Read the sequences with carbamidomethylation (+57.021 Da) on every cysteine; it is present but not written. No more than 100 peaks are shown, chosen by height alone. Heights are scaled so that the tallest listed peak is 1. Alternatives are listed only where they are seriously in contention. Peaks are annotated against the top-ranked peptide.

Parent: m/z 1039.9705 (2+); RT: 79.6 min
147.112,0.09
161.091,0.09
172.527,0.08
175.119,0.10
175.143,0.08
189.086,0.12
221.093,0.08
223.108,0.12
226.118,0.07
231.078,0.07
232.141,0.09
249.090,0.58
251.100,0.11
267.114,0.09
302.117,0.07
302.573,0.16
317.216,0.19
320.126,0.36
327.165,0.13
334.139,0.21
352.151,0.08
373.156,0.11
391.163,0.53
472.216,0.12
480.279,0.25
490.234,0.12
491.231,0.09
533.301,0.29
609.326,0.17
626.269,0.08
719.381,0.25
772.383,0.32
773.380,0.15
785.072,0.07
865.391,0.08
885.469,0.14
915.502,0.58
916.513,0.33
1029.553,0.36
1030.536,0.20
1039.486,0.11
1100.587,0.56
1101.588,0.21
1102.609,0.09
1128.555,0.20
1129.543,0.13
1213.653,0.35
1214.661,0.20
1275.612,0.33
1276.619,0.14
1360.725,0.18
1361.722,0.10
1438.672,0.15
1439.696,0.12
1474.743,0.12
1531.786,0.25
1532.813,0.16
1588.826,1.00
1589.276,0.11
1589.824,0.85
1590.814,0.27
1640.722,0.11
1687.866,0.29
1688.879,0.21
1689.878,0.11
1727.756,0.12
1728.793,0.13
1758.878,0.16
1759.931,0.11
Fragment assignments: 147.11: y1 | 317.22: y3 | 480.28: y4 | 609.33: y5 | 772.38: y6 | 885.47: y7 | 1128.56: y9 | 1275.61: y10 | 1438.67: y11 | 1640.72: y13 | 1727.76: y14 | 189.09: b2 | 352.15: b3 | 334.14: b3-H2O | 161.09: a2 | 773.38: y6 isotope | 1276.62: y10 isotope
Sequence: TSYSSDYFDQIYEYGLK (0.99)
PTMs: none
Molecular formula: C96H131N19O33
Monoisotopic mass: 2077.9157 Da
Mass error: +5.2 ppm
Bond coverage: 12 of 16
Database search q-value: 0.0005
Species: Aspergillus brasiliensis
Observed mass: 2077.926 Da
Stretches of unproven order: T1-S2, S5-D6, D9-Q10, G15-L16
Looks chimeric with: M[Oxidation]TAAVGGNFIANPVWSTLGR (2+), giving 175.12: y1 | 232.14: y2 | 249.09: b2 | 320.13: b3 | 391.16: b4 | 533.30: y5 | 719.38: y6 | 915.50: y8 | 1360.73: y12 | 1531.79: y14

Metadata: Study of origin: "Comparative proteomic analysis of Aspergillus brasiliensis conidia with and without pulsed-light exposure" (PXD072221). Species of origin: Aspergillus brasiliensis CBS 101740. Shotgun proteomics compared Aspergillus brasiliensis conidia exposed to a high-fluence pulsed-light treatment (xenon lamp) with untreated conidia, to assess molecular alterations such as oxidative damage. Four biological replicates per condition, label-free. The sample: strain: CBS 101740; material: conidia; treatment: untreated control; dose: 0 J/cm2. Protease used: trypsin. Spectrometer: Q Exactive HF.